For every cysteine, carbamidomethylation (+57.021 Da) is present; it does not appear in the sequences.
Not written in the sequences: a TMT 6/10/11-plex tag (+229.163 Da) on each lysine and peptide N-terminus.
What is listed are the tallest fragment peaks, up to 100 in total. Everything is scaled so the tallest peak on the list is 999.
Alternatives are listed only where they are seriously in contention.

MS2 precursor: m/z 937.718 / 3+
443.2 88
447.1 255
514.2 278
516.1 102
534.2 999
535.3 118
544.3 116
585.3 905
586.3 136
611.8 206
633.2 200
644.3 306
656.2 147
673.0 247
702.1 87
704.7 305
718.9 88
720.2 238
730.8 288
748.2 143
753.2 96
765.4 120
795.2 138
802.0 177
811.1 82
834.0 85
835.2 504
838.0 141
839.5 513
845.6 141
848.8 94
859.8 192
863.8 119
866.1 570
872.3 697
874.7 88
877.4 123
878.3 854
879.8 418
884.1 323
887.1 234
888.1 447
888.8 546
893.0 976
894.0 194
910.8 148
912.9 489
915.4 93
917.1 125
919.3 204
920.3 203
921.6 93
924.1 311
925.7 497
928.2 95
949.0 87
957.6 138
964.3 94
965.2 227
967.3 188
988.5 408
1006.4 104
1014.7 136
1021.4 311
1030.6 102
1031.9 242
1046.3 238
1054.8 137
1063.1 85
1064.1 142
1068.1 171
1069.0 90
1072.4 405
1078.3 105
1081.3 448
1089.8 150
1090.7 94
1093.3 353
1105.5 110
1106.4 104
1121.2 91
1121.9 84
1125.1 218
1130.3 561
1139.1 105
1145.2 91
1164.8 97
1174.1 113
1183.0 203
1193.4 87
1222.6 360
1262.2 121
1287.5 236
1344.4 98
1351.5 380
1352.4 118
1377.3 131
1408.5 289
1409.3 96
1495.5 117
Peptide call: GTM[+15.9949]DDISQEEGSS[+79.9663]QGEDSVSGSQR (0.75) / GTM[+15.9949]DDISQEEGS[+79.9663]SQGEDSVSGSQR (0.20)
These differ only in where the modification sits.
Species: Homo sapiens
Measured neutral mass: 2810.132 Da
Marked peaks, assuming the first: 447.1: y4, 534.2: y5, 633.2: y6, 702.1: y13^2+, 720.2: y7, 730.8: y14^2+, 795.2: y15^2+, 835.2: y8, 859.8: y16^2+, 878.3: b6, 924.1: y17^2+ or b15^2+, 964.3: y9, 967.3: y18^2+, 1021.4: y10, 1046.3: b17^2+, 1081.3: y20^2+, 1089.8: b18^2+ or y21-H3PO4^2+, 1093.3: b8, 1174.1: b20-H2O^2+, 1183.0: b20^2+, 1222.6: b9, 1351.5: b10, 1352.4: b10 iso1, 1408.5: b11, 1495.5: b12

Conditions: The sample was obtained from Homo sapiens. Digest: trypsin. Fragmentation was carried out by CID, with Orbitrap Fusion Lumos as the instrument. Low-resolution MS/MS; allow 0.5 m/z on fragment masses.